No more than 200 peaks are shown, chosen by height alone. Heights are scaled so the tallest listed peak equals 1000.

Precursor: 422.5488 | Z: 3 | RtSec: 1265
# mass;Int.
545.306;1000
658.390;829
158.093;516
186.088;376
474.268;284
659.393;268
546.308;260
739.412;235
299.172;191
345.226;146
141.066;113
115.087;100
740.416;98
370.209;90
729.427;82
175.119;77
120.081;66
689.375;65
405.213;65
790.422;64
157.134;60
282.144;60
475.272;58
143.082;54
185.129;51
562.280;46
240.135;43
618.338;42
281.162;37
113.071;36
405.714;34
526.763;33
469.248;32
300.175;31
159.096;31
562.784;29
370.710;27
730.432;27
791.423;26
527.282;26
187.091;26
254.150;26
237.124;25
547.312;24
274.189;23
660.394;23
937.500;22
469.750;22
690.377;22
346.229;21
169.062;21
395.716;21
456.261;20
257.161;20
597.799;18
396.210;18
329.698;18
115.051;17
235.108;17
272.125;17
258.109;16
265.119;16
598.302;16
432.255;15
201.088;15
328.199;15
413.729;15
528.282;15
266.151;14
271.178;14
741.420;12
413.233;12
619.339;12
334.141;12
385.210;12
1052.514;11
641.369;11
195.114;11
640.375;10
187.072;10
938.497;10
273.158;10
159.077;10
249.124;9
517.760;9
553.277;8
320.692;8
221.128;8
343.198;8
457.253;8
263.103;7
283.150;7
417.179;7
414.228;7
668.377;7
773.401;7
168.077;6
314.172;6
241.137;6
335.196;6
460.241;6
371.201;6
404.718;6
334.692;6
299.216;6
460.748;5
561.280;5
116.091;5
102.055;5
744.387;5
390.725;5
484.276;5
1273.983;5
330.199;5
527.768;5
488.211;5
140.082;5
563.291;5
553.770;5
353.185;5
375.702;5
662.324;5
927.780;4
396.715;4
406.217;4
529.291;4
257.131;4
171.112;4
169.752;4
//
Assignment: AAADFTAWREK
Estimated confidence: 90%
Runners-up: none
Mods: none; Calculated monoisotopic mass: 1264.6200 Da; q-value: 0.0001; Protein match: Uncharacterized conserved protein, DUF1015 family (SAMN02745219_02445, A0A1M6IWM8); Protein positions: 68-78; Observed mass: 1264.625 Da
Peak identities: 432.255 y3, 618.338 y4, 689.375 y5, 790.422 y6, 395.716 y6^2+, 937.500 y7, 469.248 y7^2+, 1052.514 y8, 526.763 y8^2+, 562.280 y9^2+, 597.799 y10^2+, 143.082 b2, 773.401 y6-NH3, 460.241 y7-H2O^2+, 517.760 y8-H2O^2+, 553.277 y9-H2O^2+, 553.770 y9-NH3^2+, 115.087 a2, 102.055 Imm-E, 120.081 Imm-F, 116.091 a2 isotope, 469.750 y7^2+ isotope, 562.784 y9^2+ isotope, 598.302 y10^2+ isotope, 619.339 y4 isotope, 690.377 y5 isotope, 791.423 y6 isotope, 938.497 y7 isotope

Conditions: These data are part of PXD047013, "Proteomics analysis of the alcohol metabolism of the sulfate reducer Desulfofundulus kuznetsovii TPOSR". The biological material was derived from Desulfofundulus sp. TPOSR. Sample conditions: strain: TPOSR (DSM 110707); genome: GCF_011393055.1; material: cells; treatment: lactate (20 mM) as electron donor; time: mid-exponential phase. Digestion of the proteins employed trypsin. Acquisition: HCD on Orbitrap Exploris 480.